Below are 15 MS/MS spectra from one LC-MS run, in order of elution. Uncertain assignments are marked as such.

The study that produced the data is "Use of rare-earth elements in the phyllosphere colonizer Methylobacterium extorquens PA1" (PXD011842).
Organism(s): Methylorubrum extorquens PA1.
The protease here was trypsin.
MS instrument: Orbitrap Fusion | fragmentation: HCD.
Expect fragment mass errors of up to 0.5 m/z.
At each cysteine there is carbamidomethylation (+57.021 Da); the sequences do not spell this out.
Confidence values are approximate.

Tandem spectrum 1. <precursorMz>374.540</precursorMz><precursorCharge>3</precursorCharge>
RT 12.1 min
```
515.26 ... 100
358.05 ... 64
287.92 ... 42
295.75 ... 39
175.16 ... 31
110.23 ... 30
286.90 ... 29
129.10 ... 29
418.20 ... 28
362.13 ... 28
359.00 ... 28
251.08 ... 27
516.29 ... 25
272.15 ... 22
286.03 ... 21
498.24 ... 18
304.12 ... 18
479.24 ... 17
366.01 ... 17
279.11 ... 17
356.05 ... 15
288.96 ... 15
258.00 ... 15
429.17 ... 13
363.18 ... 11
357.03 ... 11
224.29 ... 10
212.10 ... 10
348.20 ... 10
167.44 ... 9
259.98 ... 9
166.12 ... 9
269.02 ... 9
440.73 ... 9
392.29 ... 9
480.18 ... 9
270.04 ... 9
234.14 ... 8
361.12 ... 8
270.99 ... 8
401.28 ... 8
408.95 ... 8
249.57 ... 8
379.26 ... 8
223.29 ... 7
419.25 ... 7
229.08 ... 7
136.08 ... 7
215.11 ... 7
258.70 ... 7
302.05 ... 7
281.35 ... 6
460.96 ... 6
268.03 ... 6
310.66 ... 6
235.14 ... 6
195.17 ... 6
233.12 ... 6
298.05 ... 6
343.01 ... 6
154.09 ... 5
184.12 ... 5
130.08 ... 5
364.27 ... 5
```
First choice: KIHLDPNER, 99%
Mods: none; Molecular formula: C48H80N16O15
Fragment annotation: y(4) at 515.26, y(1) at 175.16, imm. H at 110.23, y(3) at 418.20, y(4) 13C at 516.29, y(2) at 304.12, y(7)²⁺ at 440.73, b(3) at 379.26, y(3) 13C at 419.25

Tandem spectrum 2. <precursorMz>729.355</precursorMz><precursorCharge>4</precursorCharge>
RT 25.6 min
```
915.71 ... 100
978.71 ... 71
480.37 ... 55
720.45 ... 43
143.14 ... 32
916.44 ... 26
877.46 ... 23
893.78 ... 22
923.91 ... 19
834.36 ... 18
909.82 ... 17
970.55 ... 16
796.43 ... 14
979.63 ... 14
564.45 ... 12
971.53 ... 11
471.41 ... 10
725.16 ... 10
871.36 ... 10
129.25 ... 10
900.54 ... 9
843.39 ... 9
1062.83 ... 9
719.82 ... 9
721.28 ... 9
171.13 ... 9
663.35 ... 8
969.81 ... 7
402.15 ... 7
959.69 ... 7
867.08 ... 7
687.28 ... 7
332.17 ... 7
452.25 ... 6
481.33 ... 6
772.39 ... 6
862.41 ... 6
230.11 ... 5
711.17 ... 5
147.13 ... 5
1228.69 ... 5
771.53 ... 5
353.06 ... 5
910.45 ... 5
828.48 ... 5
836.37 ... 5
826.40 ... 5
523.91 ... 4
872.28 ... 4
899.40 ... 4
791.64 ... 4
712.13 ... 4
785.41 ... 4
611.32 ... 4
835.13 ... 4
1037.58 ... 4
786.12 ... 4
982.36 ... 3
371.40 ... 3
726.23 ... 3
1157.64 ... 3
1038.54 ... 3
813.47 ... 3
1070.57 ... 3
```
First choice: GIDENGRPIYDDANRPGDPAKSEDGKK, 99%
Mods: none; Molecular formula: C121H192N38O46
Fragment annotation: y(25)³⁺ at 915.71, b(18)²⁺ at 978.71, y(9)²⁺ at 480.37, a(2) at 143.14, y(24)³⁺ at 877.46, y(22)³⁺ at 796.43, y(1)-H2O or y(2)-H2O²⁺ at 129.25, y(17)²⁺ at 900.54, y(16)²⁺ at 843.39, b(20)²⁺ at 1062.83, b(2) at 171.13, y(6) at 663.35, y(9) at 959.69, y(8) at 862.41, y(1) at 147.13, y(12) at 1228.69, y(15)²⁺ at 785.41

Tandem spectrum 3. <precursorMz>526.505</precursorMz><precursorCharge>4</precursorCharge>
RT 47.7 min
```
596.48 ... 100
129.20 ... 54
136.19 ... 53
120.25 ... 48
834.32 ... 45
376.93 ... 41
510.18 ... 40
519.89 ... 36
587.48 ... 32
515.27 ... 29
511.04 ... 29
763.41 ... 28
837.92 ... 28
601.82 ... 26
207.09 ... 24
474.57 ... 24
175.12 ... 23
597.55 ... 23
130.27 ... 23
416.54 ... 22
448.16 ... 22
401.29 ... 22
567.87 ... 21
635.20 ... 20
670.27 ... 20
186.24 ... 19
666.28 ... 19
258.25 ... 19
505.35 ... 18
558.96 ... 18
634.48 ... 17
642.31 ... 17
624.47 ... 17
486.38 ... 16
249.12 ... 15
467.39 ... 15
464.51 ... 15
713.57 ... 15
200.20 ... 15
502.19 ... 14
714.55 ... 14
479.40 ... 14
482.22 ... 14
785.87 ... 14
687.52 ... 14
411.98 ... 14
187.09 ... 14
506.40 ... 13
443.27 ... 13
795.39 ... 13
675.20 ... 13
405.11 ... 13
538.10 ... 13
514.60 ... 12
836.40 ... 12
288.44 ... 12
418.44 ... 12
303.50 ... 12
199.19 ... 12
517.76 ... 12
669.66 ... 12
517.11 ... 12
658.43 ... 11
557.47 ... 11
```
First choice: TKWVYSFGDGKAEGEAAMR, 99%
Mods: none; Molecular formula: C93H139N25O29S
Fragment annotation: y(12)²⁺ at 596.48, imm. Y at 136.19, imm. F at 120.25, y(8) at 834.32, y(10)²⁺ at 510.18, b(4) at 515.27, y(7) at 763.41, y(1) at 175.12, y(4) at 448.16, y(11)²⁺ at 567.87, b(11)²⁺ at 635.20, b(4)²⁺ at 258.25, y(14)²⁺ at 713.57, y(9)²⁺ at 482.22

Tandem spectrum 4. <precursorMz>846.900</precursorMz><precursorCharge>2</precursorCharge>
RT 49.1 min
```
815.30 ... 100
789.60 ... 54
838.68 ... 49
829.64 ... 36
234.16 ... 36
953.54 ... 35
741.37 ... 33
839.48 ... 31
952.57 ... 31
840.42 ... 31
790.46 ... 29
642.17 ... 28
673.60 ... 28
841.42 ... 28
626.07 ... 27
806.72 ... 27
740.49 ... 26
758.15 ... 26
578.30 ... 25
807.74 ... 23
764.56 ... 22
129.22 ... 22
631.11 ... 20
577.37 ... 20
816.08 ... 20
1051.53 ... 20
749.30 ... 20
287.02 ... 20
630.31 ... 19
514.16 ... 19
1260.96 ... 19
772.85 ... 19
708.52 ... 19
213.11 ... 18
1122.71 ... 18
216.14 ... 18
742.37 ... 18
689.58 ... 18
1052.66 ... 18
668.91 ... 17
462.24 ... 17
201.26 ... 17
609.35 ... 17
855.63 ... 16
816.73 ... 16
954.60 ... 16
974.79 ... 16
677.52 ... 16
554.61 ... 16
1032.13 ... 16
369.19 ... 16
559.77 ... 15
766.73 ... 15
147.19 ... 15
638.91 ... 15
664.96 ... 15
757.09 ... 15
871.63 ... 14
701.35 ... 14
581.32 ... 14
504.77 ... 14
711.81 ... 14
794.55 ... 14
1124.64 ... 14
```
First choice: DNGM[Oxidation]HAVIVYDDLSK, 99%
Mods: oxidation on M4; Molecular formula: C72H113N19O26S
Fragment annotation: y(14)²⁺ at 789.60, y(2) at 234.16, b(9) at 953.54, b(7) at 741.37, y(7) at 839.48, y(8) at 952.57, b(6) at 642.17, y(6) at 740.49, y(1)-H2O at 129.22, y(5) at 577.37, y(9) at 1051.53, b(3) at 287.02, b(2)-NH3 at 213.11, y(10) at 1122.71, b(7) 13C at 742.37, y(4) at 462.24, b(9) 13C at 954.60, y(1) at 147.19

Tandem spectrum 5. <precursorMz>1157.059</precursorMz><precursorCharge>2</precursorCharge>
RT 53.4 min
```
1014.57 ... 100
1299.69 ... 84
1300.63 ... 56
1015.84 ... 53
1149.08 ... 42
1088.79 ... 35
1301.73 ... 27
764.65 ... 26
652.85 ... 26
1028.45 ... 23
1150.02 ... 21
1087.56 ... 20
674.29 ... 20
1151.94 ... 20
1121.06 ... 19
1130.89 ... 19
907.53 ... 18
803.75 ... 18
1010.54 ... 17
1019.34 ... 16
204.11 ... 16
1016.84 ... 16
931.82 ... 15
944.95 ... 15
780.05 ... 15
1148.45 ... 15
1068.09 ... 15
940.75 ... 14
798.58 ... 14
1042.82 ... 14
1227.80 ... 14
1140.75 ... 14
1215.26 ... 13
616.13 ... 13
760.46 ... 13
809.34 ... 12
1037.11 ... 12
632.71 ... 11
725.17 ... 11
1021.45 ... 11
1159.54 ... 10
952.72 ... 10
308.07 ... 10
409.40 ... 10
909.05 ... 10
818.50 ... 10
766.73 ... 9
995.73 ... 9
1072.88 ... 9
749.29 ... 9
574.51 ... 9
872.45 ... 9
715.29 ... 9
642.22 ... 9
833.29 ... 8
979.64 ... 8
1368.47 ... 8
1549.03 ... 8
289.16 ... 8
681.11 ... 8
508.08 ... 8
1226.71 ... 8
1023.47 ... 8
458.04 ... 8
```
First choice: RLETLSQADPDAYSYSGGLNR, 90%
Mods: none; Molecular formula: C98H153N29O36
Fragment annotation: b(9) at 1014.57, y(12) at 1299.69, y(12) 13C at 1300.63, y(10) at 1087.56, y(17)²⁺ at 907.53, parent-H2O²⁺ at 1148.45, y(2) at 289.16, b(11) at 1226.71

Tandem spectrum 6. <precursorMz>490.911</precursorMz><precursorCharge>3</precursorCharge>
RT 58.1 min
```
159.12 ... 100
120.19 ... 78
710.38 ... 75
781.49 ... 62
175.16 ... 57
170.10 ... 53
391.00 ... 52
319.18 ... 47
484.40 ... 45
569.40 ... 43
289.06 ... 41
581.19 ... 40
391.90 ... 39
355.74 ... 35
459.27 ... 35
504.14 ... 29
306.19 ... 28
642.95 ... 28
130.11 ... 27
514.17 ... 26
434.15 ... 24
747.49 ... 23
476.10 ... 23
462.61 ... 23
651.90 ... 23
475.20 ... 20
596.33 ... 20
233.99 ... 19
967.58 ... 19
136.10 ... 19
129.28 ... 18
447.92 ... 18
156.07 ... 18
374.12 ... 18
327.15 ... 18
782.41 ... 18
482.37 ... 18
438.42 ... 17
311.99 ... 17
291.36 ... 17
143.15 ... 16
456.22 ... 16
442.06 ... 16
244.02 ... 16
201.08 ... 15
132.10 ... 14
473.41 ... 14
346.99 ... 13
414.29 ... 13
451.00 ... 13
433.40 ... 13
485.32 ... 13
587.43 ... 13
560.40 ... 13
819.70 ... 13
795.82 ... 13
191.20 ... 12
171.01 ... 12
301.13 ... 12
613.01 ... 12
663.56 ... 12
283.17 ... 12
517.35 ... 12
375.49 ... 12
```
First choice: WFGIWAGGHFHR, 50%; WFGLWAGGHFHR, 50%
I/L variants: identical fragment masses.
Fragment annotation (best match): imm. W at 159.12, imm. F at 120.19, y(6) at 710.38, y(7) at 781.49, y(1) at 175.16, y(7)²⁺ at 391.00, y(8)²⁺ at 484.40, y(10)²⁺ at 569.40, y(6)²⁺ at 355.74, y(3) at 459.27, a(2) at 306.19, y(11)²⁺ at 642.95, y(4) at 596.33, y(8) at 967.58, y(5)²⁺ at 327.15, y(7) 13C at 782.41, b(8)²⁺ at 438.42

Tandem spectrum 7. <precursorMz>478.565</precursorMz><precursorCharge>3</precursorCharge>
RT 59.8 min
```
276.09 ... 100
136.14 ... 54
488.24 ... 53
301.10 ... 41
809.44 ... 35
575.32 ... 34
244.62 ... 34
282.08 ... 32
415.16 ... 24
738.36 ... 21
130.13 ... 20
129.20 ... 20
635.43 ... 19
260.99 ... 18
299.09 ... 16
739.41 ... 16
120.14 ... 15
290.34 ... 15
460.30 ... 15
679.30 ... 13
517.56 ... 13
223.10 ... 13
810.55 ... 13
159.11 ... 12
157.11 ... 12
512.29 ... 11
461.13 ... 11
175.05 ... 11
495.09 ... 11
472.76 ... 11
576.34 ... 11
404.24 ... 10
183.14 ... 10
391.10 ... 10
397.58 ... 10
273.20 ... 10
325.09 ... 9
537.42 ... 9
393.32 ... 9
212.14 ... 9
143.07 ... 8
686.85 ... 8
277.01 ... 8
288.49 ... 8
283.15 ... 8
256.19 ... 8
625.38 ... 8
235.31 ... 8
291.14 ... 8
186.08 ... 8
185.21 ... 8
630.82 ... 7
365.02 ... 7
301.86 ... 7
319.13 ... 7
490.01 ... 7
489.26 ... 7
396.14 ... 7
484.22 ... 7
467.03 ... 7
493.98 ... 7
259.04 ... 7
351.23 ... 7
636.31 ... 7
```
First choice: NWNPIAYSPDTR, 99%
Mods: none; Molecular formula: C64H92N18O20
Fragment annotation: y(2) at 276.09, imm. Y at 136.14, y(4) at 488.24, b(2) at 301.10, y(7) at 809.44, y(5) at 575.32, y(4)²⁺ at 244.62, b(3) at 415.16, y(6) at 738.36, y(7) 13C at 810.55, imm. W at 159.11, y(1)-H2O at 157.11, b(4) at 512.29, y(1) at 175.05, parent-H2O³⁺ at 472.76, y(5) 13C at 576.34, y(3) at 391.10, a(2) at 273.20, b(5) at 625.38, y(4) 13C at 489.26, y(7)-H2O²⁺ at 396.14, a(4) at 484.22, y(2)-NH3 at 259.04

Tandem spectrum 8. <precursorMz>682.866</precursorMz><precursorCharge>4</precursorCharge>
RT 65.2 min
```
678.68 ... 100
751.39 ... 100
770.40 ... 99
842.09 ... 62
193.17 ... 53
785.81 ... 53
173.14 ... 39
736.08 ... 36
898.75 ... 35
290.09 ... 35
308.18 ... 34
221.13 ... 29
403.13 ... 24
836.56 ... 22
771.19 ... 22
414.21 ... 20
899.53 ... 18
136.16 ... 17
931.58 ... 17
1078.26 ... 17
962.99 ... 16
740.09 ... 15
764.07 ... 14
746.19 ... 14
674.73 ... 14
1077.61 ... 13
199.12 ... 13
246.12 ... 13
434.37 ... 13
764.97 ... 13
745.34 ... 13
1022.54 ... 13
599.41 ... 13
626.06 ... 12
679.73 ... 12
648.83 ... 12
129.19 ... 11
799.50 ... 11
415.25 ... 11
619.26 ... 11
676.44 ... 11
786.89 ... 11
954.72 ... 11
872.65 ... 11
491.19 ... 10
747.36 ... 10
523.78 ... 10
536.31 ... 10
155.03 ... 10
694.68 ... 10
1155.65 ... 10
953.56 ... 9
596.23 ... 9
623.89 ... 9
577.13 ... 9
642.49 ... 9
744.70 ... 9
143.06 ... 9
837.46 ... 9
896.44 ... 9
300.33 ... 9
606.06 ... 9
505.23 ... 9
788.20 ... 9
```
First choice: GYSIGPDDQLIVDPEKTTSLGKPIGK, 99%
Mods: none; Molecular formula: C121H198N30O41
Fragment annotation: y(21)³⁺ at 751.39, y(22)³⁺ at 770.40, y(16)²⁺ at 842.09, a(2) at 193.17, y(15)²⁺ at 785.81, y(14)²⁺ or b(14)²⁺ at 736.08, y(17)²⁺ at 898.75, b(3)-H2O at 290.09, b(3) at 308.18, b(2) at 221.13, b(4)-H2O or b(8)²⁺ at 403.13, y(4) at 414.21, imm. Y at 136.16, y(18)²⁺ at 962.99, y(20)²⁺ at 1077.61, y(6) at 599.41, y(1)-H2O at 129.19, y(8) at 799.50, y(6)²⁺ or y(3)-NH3 at 300.33

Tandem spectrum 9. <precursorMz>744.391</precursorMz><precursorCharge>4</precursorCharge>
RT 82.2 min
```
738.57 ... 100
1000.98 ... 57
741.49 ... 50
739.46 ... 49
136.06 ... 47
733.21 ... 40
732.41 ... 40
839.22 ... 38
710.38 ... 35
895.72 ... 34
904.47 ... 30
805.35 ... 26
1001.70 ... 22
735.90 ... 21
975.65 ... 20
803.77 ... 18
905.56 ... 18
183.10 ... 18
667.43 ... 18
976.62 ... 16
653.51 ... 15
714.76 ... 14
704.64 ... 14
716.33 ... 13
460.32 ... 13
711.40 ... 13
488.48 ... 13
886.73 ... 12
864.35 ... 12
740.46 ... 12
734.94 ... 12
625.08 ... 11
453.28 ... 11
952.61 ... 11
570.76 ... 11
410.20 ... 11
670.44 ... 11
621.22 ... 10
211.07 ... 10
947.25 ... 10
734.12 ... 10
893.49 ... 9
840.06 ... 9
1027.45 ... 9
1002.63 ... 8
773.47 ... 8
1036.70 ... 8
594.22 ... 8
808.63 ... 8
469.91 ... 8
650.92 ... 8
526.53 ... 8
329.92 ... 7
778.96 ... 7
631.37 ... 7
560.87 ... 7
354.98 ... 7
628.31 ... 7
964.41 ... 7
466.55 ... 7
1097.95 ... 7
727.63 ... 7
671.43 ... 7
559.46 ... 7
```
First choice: RITVAEAYAPLIAEESDKLVDDDALTR, 99%
Mods: none; Molecular formula: C129H212N34O46
Fragment annotation: y(18)²⁺ at 1000.98, b(7) at 741.49, imm. Y at 136.06, y(15)²⁺ or b(23)³⁺ at 839.22, y(16)²⁺ at 895.72, y(8) or b(8) at 904.47, y(7) at 805.35, b(9) at 975.65, y(14)²⁺ at 803.77, y(18)³⁺ at 667.43, b(9) 13C at 976.62, y(4) at 460.32, b(9)²⁺ at 488.48, b(6) at 670.44

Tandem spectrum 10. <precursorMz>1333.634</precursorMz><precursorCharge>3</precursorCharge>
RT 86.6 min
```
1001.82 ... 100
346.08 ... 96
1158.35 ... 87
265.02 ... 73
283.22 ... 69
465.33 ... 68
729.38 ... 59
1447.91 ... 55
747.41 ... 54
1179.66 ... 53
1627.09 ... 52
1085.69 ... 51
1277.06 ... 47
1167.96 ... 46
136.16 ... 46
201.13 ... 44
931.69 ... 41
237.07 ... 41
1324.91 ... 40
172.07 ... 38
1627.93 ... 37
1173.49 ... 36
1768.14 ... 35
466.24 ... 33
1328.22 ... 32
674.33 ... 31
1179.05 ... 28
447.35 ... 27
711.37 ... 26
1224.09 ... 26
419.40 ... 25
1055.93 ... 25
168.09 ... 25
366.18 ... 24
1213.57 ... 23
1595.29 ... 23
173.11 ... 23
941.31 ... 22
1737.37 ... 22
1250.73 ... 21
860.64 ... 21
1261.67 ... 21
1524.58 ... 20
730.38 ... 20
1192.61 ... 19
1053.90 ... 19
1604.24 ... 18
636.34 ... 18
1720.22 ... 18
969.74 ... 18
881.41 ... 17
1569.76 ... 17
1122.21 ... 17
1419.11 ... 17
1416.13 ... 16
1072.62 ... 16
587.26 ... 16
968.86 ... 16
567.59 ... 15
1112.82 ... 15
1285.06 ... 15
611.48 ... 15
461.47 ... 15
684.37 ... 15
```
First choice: VTYTPGQPYVGATLSMYPAPGSHGGM[Oxidation]GNFIAWDNLQGK, 60%; anything else, 40%
Fragment annotation: y(19)²⁺ at 1001.82, b(4) at 465.33, b(7)-H2O at 729.38, b(7) at 747.41, y(31)²⁺ at 1627.09, y(21)²⁺ at 1085.69, imm. Y at 136.16, b(2) at 201.13, y(8) at 931.69, y(34)²⁺ at 1768.14, y(6) at 674.33, y(34)³⁺ at 1179.05, b(4)-H2O at 447.35, y(7) at 860.64, b(7)-H2O 13C at 730.38, y(27)²⁺ at 1419.11

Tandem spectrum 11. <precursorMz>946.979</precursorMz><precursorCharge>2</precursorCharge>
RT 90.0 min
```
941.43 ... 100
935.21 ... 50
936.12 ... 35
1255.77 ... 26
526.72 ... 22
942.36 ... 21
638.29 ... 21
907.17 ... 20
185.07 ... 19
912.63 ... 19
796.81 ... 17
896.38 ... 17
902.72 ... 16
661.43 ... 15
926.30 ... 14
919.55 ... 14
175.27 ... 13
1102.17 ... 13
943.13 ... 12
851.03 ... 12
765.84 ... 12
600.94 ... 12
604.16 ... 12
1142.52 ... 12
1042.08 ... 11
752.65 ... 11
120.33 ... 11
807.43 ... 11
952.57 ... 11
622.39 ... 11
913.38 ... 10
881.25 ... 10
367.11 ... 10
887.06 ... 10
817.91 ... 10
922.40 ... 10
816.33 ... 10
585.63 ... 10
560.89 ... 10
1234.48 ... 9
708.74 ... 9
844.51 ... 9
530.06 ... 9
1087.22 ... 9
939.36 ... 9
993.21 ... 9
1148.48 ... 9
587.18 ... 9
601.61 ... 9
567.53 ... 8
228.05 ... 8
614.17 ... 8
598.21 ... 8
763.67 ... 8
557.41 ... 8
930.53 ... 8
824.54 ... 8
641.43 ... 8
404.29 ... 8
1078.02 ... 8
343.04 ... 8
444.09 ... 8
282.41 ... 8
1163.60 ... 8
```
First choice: ALVQNLLDDSYWASAAR, 90%
Mods: none; Molecular formula: C84H129N23O27
Fragment annotation: b(2) at 185.07, y(6) at 661.43, y(1) at 175.27, b(7) at 752.65, y(7)-NH3 at 807.43, b(6)-NH3 at 622.39, y(7) at 824.54, y(4) at 404.29

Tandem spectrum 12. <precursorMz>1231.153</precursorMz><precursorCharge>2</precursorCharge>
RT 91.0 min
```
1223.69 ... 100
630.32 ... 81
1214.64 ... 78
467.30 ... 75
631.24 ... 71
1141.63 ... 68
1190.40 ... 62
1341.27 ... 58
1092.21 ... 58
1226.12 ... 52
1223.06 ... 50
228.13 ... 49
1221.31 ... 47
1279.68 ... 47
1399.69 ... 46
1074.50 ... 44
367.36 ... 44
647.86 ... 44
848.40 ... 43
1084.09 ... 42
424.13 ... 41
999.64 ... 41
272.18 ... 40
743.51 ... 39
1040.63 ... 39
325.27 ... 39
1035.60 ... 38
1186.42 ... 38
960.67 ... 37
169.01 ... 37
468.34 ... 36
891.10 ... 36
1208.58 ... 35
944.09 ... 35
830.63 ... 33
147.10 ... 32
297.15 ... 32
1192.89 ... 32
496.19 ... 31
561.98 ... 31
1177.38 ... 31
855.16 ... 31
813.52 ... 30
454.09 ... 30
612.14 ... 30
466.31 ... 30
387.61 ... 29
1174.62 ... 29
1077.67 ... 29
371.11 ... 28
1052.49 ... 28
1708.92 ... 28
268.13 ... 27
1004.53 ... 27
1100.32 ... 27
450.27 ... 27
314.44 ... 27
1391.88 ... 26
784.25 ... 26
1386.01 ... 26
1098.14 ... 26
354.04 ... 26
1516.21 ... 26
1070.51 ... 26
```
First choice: APVGGIIFGSGDIEINAGYPTTAIK, 90%
Mods: none; Molecular formula: C112H177N27O35
Fragment annotation: y(6) at 630.32, y(20)²⁺ at 1040.63, b(4) at 325.27, y(10) at 1035.60, b(2) at 169.01, y(1) at 147.10, b(3) at 268.13, a(5) at 354.04

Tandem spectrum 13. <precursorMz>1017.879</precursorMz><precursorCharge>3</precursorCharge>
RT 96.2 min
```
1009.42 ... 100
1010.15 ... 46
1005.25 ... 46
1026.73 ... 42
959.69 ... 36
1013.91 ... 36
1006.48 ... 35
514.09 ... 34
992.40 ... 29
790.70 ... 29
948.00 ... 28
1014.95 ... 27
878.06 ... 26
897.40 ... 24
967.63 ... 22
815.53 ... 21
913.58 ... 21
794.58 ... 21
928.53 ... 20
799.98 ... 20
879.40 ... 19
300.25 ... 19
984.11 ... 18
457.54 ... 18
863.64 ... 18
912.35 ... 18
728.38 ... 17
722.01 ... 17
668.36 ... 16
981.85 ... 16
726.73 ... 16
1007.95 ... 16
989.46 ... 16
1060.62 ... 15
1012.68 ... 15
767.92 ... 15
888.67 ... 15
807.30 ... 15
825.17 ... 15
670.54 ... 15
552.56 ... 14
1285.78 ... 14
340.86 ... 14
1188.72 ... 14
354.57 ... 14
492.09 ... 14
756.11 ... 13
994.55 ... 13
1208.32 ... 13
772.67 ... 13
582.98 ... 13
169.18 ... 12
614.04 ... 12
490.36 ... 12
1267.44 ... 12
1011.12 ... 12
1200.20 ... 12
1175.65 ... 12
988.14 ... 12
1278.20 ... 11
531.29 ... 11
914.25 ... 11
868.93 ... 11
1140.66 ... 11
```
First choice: RAAITDADVILSAGPAGVSILTAEDLESAPK, 90%
Mods: none; Molecular formula: C132H223N35O47
Fragment annotation: b(10) at 1026.73, y(9) at 959.69, y(21)²⁺ at 1013.91, b(10)²⁺ at 514.09, b(17)²⁺ at 790.70, y(18)²⁺ at 878.06, b(9) or y(19)²⁺ at 913.58, b(9)²⁺ at 457.54, b(15)²⁺ at 726.73, y(10) at 1060.62, y(8) at 888.67, b(12)²⁺ at 614.04, y(5) at 531.29

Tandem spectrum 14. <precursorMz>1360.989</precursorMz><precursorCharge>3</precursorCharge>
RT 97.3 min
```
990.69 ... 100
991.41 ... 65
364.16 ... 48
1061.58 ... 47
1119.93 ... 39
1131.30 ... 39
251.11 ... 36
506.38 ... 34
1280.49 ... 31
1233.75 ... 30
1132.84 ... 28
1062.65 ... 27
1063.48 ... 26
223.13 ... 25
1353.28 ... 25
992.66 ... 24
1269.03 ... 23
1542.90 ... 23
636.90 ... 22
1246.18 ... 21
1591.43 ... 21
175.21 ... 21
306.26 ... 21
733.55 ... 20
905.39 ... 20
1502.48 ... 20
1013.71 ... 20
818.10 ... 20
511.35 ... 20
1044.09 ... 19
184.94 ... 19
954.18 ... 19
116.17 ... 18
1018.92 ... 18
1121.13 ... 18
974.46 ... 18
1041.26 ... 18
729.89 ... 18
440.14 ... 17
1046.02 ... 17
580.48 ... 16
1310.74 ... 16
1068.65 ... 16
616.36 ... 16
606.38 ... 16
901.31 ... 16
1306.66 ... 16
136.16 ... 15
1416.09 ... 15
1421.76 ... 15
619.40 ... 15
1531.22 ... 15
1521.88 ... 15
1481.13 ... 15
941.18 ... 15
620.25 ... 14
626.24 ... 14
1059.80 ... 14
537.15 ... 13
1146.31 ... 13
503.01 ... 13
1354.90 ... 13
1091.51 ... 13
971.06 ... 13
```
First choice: SYLYAMGLTTEQIHQPLVGVASCWNEAAPCNISLMR, 90%
Mods: only the fixed ones; Molecular formula: C178H278N48O54S4
Fragment annotation: y(8) at 990.69, b(3) at 364.16, y(9) at 1061.58, b(2) at 251.11, y(4) at 506.38, y(10) at 1132.84, y(9) 13C at 1062.65, a(2) at 223.13, y(1) at 175.21, y(2) at 306.26, y(6) at 733.55, y(18)²⁺ at 1018.92, b(17)²⁺ at 974.46, b(5)-H2O at 580.48, imm. Y at 136.16, y(5) at 619.40

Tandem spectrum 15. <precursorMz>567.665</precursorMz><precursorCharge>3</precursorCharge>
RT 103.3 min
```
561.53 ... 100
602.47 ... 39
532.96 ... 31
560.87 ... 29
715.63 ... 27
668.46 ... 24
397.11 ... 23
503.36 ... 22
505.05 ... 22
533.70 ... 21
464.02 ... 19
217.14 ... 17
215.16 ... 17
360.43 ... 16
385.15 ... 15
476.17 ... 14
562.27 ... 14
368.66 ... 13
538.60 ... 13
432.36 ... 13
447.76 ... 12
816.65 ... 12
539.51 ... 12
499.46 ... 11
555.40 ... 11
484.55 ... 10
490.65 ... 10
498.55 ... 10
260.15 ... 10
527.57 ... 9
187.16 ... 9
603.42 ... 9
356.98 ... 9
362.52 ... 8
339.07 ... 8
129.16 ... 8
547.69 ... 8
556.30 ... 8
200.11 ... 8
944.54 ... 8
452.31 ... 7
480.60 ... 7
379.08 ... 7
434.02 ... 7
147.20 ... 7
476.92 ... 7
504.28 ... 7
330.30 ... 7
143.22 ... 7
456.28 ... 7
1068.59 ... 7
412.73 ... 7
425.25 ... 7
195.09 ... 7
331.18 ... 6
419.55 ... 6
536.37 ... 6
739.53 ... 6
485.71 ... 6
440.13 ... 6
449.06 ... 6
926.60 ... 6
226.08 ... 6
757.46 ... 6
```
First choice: TDLTLAAAQTLVATALK, 99%
Mods: none; Molecular formula: C75H133N19O25
Fragment annotation: parent-H2O³⁺ at 561.53, y(6) at 602.47, y(7) at 715.63, b(7)-H2O at 668.46, y(5) at 503.36, y(9)-H2O²⁺ at 464.02, b(2) at 217.14, y(4) at 432.36, y(8) at 816.65, y(10)-H2O²⁺ at 499.46, y(2) at 260.15, y(6) 13C at 603.42, y(1)-H2O at 129.16, y(9) at 944.54, y(1) at 147.20, y(5) 13C at 504.28, b(3) at 330.30, b(8)-H2O at 739.53, y(9)-H2O at 926.60, b(8) at 757.46